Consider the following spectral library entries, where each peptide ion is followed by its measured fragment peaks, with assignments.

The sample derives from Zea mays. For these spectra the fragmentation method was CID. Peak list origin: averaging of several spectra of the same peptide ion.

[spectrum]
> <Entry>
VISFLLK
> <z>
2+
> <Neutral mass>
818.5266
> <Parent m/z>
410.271
# m/z,rel. int.,annotation
207.107,12,
260.191,18,y2
264.171,4,
286.133,13,
300.146,6,
300.192,27,b3
300.214,2,
330.176,10,
334.092,2,
340.149,6,
349.184,2,
359.193,9,
374.278,9,
376.168,13,
389.159,12,
393.215,13,
397.157,9,
397.689,15,
401.179,9,
402.682,15,
417.257,7,
418.207,16,
419.216,8,
419.267,7,
423.374,5,
429.202,23,
433.273,12,
443.264,9,
444.264,10,
447.216,8,
463.292,15,
489.278,6,
514.243,9,
520.342,8,y4
521.748,2,
548.316,12,
559.272,50,
565.284,6,
566.286,7,
604.288,9,
607.377,100,y5
608.037,2,
609.329,3,
611.161,6,
611.274,5,
617.299,5,
622.347,5,
625.779,2,
634.294,21,
639.393,7,
652.315,31,
688.294,6,
690.344,8,
692.303,24,
693.290,7,
706.312,2,
706.425,8,
707.335,7,
708.372,6,
720.457,47,y6
720.533,2,
721.330,7,
722.419,6,
783.362,4,
Estimated confidence: confident